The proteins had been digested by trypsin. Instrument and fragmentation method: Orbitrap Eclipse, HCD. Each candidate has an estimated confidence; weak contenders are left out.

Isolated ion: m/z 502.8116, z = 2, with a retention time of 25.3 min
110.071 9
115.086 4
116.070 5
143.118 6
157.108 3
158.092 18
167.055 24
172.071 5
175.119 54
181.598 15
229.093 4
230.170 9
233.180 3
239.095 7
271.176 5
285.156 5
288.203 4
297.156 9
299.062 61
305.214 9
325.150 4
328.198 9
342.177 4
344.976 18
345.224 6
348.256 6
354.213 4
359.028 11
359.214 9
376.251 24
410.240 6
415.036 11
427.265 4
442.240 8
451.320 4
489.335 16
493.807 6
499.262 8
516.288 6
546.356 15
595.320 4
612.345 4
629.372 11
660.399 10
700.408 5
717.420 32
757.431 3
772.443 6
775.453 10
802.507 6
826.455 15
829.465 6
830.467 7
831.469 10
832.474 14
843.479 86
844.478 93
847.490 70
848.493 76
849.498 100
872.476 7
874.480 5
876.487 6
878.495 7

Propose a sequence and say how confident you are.
(+304.21)-ALGNGLR
Confidence: 0.99
Competing matches: n/a

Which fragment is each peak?
175.12 is y1; 288.20 is y2; 345.22 is y3; 516.29 is y5; 629.37 is y6; 376.25 is b1; 489.34 is b2; 546.36 is b3; 660.40 is b4; 717.42 is b5; 157.11 is y1-H2O; 158.09 is y1-NH3; 271.18 is y2-NH3; 328.20 is y3-NH3; 442.24 is y4-NH3; 499.26 is y5-NH3; 612.35 is y6-NH3; 348.26 is a1; 493.81 is parent-H2O++; 229.09 is int GNG; 285.16 is int LGN; 342.18 is int LGNG; 305.21 is whole tag

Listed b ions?
b1, b2, b3, b4 and b5.

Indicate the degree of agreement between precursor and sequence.
Calculated m/z: 502.8122; error: -1.3 ppm.

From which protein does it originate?
Long-chain fatty acid transport protein 2 (Slc27a2, O35488), residues 336 to 342; number of other genes with the same peptide: 1.